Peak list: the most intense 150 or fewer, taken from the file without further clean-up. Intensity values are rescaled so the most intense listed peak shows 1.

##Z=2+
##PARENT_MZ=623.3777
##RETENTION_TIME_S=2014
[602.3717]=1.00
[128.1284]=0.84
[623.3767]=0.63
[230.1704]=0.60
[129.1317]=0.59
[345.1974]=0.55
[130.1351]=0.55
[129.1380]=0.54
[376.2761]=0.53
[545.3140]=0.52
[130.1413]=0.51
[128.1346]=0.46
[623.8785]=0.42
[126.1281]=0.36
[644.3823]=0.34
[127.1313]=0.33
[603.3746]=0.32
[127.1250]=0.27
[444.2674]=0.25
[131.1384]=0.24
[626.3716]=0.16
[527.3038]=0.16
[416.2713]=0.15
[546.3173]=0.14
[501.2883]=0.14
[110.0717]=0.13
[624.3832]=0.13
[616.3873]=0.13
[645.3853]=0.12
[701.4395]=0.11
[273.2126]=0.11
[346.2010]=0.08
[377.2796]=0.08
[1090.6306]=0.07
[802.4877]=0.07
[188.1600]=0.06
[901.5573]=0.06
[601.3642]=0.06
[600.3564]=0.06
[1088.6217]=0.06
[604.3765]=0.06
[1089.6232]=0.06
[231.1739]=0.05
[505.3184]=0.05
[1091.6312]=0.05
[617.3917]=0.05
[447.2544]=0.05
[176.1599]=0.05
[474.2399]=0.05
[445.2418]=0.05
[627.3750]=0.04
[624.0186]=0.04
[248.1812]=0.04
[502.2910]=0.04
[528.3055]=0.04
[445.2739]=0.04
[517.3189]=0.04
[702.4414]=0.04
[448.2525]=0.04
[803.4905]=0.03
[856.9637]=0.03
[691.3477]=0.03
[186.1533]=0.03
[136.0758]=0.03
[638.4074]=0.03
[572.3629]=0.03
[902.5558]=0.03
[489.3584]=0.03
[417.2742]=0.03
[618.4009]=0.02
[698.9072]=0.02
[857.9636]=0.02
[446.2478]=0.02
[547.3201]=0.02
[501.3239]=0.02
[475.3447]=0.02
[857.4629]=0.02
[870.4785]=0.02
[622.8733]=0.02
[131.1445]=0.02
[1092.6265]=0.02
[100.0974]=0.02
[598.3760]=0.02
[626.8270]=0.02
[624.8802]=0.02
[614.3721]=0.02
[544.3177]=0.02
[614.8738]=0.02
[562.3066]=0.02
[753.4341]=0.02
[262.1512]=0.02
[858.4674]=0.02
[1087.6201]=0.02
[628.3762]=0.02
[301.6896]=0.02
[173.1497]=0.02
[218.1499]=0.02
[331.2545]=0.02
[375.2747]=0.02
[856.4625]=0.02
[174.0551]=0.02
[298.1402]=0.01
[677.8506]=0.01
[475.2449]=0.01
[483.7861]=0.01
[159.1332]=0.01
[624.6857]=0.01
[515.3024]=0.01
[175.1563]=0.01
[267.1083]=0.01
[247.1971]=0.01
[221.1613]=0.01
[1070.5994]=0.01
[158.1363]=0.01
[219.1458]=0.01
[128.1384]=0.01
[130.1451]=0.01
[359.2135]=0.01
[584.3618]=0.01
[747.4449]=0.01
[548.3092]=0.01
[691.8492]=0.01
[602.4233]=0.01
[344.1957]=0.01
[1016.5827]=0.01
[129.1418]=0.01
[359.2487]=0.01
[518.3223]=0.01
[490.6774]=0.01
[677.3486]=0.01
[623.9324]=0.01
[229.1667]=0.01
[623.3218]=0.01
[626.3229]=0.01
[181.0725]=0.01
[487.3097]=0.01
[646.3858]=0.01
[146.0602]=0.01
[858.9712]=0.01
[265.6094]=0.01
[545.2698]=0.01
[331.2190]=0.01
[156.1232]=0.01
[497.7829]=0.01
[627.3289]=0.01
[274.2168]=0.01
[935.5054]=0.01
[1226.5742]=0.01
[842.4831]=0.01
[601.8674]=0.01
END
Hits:
  (+229.16)-DVTVPEK(+229.16) [99%]
Mods: a TMT 6/10/11-plex tag on the N-terminus and a TMT 6/10/11-plex tag on K7
Bond coverage: 6 of 6
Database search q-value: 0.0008
Protein: Titin (Ttn, A2ASS6)
Organism: Mus musculus
Observed mass: 1244.741 Da
Fragment matches: 126.1281 -> reporter, 127.1250 -> reporter, 127.1313 -> reporter, 128.1284 -> reporter, 128.1346 -> reporter, 128.1384 -> reporter, 129.1317 -> reporter, 129.1380 -> reporter, 129.1418 -> reporter, 130.1351 -> reporter, 130.1413 -> reporter, 130.1451 -> reporter, 131.1384 -> reporter, 131.1445 -> reporter, 230.1704 -> intact tag, 231.1739 -> intact tag iso1, 345.1974 -> b1, 346.2010 -> b1 iso1, 359.2487 -> y1-17, 376.2761 -> y1, 377.2796 -> y1 iso1, 416.2713 -> a2, 417.2742 -> a2 iso1, 444.2674 -> b2, 445.2739 -> b2 iso1, 487.3097 -> y2-18, 505.3184 -> y2, 517.3189 -> a3, 518.3223 -> a3 iso1, 527.3038 -> b3-18, 528.3055 -> b3-18 iso1, 545.3140 -> b3, 546.3173 -> b3 iso1, 547.3201 -> b3 iso2, 584.3618 -> y3-18, 602.3717 -> y3, 603.3746 -> y3 iso1, 604.3765 -> y3 iso2, 614.3721 -> precursor-18^2, 614.8738 -> precursor-18^2 iso1, 616.3873 -> a4, 617.3917 -> a4 iso1, 618.4009 -> a4 iso2, 623.3767 -> precursor^2, 623.8785 -> precursor^2 iso1, 624.3832 -> precursor^2 iso2, 624.8802 -> precursor^2 iso3, 626.3716 -> b4-18, 627.3750 -> b4-18 iso1, 628.3762 -> b4-18 iso2, 644.3823 -> b4, 645.3853 -> b4 iso1, 646.3858 -> b4 iso2, 701.4395 -> y4, 702.4414 -> y4 iso1, 802.4877 -> y5, 803.4905 -> y5 iso1, 842.4831 -> a6, 870.4785 -> b6, 901.5573 -> y6, 902.5558 -> y6 iso1

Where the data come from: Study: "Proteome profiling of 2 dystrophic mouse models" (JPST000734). Derived from Mus musculus. Sample conditions: strain: C57BL/6 background; material: tibialis anterior muscle; health: mixed: healthy and Duchenne muscular dystrophy models; multiplexed genotypes: wild type, mdx, mdx52 (3 mice each); fraction: IEF fraction 36. The peptides result from digestion with trypsin. Note that the data were acquired on Q Exactive with HCD fragmentation.